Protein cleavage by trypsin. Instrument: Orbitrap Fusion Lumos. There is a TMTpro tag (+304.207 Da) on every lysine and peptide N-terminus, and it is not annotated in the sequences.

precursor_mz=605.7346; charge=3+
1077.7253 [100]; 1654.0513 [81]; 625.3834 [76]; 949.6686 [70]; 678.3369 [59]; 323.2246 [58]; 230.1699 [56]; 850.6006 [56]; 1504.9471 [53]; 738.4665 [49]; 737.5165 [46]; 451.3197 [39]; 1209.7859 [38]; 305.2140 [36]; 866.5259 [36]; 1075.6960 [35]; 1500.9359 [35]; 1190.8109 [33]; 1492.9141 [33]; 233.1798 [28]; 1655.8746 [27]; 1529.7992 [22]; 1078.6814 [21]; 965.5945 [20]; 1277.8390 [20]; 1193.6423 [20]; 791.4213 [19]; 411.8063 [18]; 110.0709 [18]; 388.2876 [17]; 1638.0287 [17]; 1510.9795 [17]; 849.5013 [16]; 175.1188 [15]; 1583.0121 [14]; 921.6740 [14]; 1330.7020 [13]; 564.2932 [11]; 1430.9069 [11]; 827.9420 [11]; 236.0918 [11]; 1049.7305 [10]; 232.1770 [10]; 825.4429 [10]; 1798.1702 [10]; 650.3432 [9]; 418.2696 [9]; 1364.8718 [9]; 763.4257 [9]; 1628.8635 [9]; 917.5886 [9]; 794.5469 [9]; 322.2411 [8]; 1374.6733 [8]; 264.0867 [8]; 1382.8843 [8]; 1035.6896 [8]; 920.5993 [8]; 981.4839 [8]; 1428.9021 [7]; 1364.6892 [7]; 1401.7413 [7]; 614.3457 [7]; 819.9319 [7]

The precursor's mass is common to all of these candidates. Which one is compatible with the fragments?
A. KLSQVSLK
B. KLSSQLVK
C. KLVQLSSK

Chosen: C (KLVQLSSK). Totals of matched b and y ions: 6 for A, 6 for B and 13 for C.

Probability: 99%
Annotated peaks: {"b4": 1077.7253, "y3": 625.3834, "b3": 949.6686, "b2": 850.6006, "y4": 738.4665, "b1": 737.5165, "y1": 451.3197, "intact tag": 305.2140, "y5": 866.5259, "b5": 1190.8109, "y7": 1078.6814, "y6": 965.5945, "b6": 1277.8390, "y5-NH3": 849.5013, "a3": 921.6740, "a4": 1049.7305, "b7": 1364.8718}